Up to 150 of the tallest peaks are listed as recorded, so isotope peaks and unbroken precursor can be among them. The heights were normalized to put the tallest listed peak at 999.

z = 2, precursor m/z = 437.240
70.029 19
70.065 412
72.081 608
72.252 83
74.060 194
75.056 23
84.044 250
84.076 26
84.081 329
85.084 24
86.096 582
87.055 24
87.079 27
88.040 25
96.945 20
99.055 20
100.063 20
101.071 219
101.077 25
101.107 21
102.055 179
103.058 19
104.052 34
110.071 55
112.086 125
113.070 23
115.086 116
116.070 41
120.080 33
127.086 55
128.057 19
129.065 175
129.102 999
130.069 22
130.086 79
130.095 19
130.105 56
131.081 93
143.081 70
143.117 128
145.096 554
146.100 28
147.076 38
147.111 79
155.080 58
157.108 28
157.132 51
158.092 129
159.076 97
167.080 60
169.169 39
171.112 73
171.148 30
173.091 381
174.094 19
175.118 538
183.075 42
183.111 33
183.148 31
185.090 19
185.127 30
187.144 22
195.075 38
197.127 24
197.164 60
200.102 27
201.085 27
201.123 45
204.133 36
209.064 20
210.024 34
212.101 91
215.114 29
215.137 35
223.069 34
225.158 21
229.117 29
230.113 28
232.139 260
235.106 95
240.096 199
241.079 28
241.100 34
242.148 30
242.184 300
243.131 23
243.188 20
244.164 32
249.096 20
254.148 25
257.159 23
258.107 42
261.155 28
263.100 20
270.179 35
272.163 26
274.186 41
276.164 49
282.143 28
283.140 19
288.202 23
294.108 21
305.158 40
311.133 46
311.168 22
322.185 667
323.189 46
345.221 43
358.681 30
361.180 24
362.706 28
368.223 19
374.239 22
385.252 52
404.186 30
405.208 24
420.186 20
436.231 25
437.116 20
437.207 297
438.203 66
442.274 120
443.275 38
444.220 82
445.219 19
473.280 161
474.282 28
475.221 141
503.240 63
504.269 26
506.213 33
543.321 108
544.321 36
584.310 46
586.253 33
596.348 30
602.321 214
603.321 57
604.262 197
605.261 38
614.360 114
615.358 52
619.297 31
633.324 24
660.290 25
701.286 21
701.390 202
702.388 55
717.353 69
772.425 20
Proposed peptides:
1. TAVEQAVR - very strong
Theoretical neutral mass: 872.4716 Da | Bonds covered: 7 of 7 | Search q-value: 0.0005 | Protein: 3-oxoacyl-[acyl-carrier-protein] reductase FabG (fabG, A0A0K2G7G5) | Residues: 72-79 | Observed mass: 872.465 Da | Order not fixed by the main ion series: none
Peak identities:
72.081 → imm V
145.096 → a2
175.118 → y1
173.091 → b2
84.044 → imm E-H2O
101.071 → imm Q
602.321 → y5
701.390 → y6
74.060 → a1
102.055 → imm E
473.280 → y4
158.092 → y1-NH3
112.086 → imm R-NH3
155.080 → b2-H2O
603.321 → y5 iso1
702.388 → y6 iso1
584.310 → y5-H2O
345.221 → y3
274.186 → y2
244.164 → a3
146.100 → a2 iso1
474.282 → y4 iso1
157.108 → y1-H2O
254.148 → b3-H2O
257.159 → y2-NH3
772.425 → y7
103.058 → imm E iso1
174.094 → b2 iso1

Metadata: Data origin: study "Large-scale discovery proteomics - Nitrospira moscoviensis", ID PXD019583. This one is from Nitrospira moscoviensis. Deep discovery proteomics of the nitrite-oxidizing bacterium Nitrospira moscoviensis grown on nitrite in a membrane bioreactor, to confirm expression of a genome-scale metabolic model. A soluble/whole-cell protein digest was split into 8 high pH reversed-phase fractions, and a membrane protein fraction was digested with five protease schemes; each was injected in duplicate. Sample details: run type: fraction series; strain: M-1; genome: NZ_CP011801.1; material: cells; medium: NOB mineral salts medium with nitrite; setting: membrane bioreactor, steady state; extract: soluble protein fraction, high pH reversed-phase fractionated; fraction: high pH fraction 1. Proteins were cut into peptides with trypsin. Measurements were performed with Q Exactive as the instrument.